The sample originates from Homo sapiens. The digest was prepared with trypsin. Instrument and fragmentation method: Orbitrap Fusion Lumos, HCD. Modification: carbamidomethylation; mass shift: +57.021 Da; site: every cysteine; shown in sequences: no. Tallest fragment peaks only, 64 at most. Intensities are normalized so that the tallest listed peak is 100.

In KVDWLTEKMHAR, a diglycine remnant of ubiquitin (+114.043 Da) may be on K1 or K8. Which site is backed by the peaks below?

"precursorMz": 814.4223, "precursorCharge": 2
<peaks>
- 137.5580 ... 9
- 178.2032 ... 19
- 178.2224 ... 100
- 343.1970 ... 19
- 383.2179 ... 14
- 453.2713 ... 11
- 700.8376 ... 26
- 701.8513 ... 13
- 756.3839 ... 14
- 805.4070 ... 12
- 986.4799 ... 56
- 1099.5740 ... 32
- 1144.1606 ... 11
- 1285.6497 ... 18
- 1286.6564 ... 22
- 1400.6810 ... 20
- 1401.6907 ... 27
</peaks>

K8 is the site: KVDWLTEK[GG]MHAR. A fit to y10++ at 700.8376, y8 at 1099.5740 and y10 at 1400.6810 is obtained with K8 and not with K1.

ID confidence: near certain, 99%
Assigned peaks: 383.2179 y3, 756.3839 y5, 986.4799 y7, 1099.5740 y8, 1285.6497 y9, 1400.6810 y10, 700.8376 y10++, 343.1970 b3, 805.4070 precursor-H2O++, 1286.6564 y9 iso1, 1401.6907 y10 iso1